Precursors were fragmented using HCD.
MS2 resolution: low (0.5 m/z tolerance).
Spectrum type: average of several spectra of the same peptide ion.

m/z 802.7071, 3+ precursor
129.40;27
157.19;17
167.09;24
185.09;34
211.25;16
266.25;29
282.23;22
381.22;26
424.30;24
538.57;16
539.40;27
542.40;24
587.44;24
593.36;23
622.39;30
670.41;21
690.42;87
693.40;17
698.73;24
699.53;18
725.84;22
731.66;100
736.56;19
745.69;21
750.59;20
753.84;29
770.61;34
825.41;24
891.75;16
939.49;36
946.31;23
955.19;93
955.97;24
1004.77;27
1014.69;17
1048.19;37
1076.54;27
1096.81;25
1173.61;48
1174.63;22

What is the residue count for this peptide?
Number of residues: 23.

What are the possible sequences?
VDPSVGASGHLVNPHNGNDDYNK
Estimated probability: 99%

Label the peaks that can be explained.
424.30	y3
539.40	y4
825.41	y7
939.49	y8
1076.54	y9
1173.61	y10
587.44	y10++
750.59	y13++
955.19	y18++
1004.77	y19++
670.41	y19+++
1048.19	y20++
1096.81	y21++
731.66	y21+++
770.61	b9
381.22	b4-H2O
1174.63	y10 iso1

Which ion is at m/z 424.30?
The m/z 424.30 peak is y3, meaning the last 3 residues (YNK), charge 1+.

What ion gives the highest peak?
m/z 731.66 is assigned as y21+++, that is, the last 21 residues (PSVGASGHLVNPHNGNDDYNK), charge 3+.

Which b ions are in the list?
b9.

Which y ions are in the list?
y3, y4, y7, y8, y9, y10, y13, y18, y19, y20 and y21.